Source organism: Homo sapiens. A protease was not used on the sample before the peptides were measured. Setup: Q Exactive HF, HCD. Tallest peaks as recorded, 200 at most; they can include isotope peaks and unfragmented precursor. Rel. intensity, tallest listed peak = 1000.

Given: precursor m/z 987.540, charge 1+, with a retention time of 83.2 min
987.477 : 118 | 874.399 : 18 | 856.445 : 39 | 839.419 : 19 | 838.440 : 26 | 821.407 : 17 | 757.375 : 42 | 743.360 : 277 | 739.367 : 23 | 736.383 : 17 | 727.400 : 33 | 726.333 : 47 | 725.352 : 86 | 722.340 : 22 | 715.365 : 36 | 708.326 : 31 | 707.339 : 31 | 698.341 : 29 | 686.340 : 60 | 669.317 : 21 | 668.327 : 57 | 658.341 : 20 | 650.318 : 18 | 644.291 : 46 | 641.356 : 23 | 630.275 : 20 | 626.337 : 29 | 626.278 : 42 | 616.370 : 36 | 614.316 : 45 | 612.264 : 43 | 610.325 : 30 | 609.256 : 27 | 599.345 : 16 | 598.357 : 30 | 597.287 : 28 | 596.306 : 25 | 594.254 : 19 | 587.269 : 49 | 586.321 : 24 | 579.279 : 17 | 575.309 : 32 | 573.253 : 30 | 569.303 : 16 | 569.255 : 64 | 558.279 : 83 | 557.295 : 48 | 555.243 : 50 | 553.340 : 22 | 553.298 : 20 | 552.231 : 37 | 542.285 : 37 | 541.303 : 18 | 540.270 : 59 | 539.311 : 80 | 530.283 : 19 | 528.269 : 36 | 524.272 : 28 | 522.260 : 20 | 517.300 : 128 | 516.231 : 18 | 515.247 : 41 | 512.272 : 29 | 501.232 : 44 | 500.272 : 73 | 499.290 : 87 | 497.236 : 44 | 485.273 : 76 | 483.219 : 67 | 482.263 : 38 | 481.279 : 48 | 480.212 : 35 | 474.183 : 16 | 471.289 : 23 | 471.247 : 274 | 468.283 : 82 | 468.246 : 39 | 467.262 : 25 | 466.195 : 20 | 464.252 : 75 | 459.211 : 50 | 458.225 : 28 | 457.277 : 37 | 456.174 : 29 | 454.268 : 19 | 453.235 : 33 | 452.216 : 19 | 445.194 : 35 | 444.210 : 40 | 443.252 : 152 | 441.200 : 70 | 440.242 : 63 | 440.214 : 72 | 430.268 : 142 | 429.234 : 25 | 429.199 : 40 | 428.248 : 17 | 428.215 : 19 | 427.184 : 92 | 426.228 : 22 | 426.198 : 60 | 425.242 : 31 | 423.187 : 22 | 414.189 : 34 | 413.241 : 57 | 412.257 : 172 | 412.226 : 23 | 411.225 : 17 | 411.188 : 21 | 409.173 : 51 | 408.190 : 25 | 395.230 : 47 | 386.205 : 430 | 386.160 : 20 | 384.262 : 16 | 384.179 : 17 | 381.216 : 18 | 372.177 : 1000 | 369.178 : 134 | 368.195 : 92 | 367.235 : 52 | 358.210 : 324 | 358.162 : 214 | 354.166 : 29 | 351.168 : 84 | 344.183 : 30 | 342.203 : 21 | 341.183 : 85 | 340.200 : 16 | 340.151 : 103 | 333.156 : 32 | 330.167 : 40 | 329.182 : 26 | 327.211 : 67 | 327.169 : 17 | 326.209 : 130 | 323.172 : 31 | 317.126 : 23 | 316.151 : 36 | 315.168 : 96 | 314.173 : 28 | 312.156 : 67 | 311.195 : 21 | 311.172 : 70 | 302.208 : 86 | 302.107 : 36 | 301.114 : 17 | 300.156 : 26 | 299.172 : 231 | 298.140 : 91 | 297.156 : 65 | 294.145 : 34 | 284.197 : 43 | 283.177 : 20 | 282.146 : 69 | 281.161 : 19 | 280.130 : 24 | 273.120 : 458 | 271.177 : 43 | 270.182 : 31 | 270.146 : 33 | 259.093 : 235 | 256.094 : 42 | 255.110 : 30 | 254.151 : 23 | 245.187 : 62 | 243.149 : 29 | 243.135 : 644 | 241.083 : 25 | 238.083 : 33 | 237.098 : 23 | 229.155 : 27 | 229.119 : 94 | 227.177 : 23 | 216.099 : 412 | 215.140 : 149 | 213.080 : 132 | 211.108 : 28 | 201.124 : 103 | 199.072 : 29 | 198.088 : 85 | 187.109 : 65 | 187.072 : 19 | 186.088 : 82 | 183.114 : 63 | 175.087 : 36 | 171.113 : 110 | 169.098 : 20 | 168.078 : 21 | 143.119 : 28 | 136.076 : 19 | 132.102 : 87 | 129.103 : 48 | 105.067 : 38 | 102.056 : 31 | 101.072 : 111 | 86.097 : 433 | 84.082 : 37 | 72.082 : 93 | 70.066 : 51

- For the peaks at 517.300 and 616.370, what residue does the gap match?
  It works out to 99.070, which fits valine (V) (residue mass 99.068).

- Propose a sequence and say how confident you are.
  IEEVSQGLL
P(correct): 99%

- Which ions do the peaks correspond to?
  132.102 y1+
245.187 y2+
302.208 y3+
430.268 y4+
517.300 y5+
616.370 y6+
243.135 b2+
372.177 b3+
471.247 b4+
558.279 b5+
686.340 b6+
743.360 b7+
856.445 b8+
227.177 y2-H2O+
284.197 y3-H2O+
412.257 y4-H2O+
413.241 y4-NH3+
499.290 y5-H2O+
500.272 y5-NH3+
598.357 y6-H2O+
599.345 y6-NH3+
727.400 y7-H2O+
453.235 b4-H2O+
540.270 b5-H2O+
668.327 b6-H2O+
669.317 b6-NH3+
725.352 b7-H2O+
726.333 b7-NH3+
838.440 b8-H2O+
839.419 b8-NH3+
215.140 a2+
344.183 a3+
443.252 a4+
530.283 a5+
658.341 a6+
715.365 a7+
255.110 int SQG-H2O
273.120 int SQG
297.156 int VSQ-H2O
298.140 int EVS-H2O
299.172 int QGL
315.168 int VSQ
316.151 int EVS
340.151 int EEV-H2O
358.162 int EEV
386.205 int SQGL
444.210 int EVSQ
445.194 int EEVS
72.082 imm. V
86.097 imm. L/I
101.072 imm. Q
102.056 imm. E

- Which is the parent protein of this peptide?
  Kinetochore protein Spc24 (SPC24, Q8NBT2), residues 7 to 15.

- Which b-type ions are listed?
  b2, b3, b4, b5, b6, b7 and b8.

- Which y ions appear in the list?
  y1, y2, y3, y4, y5 and y6.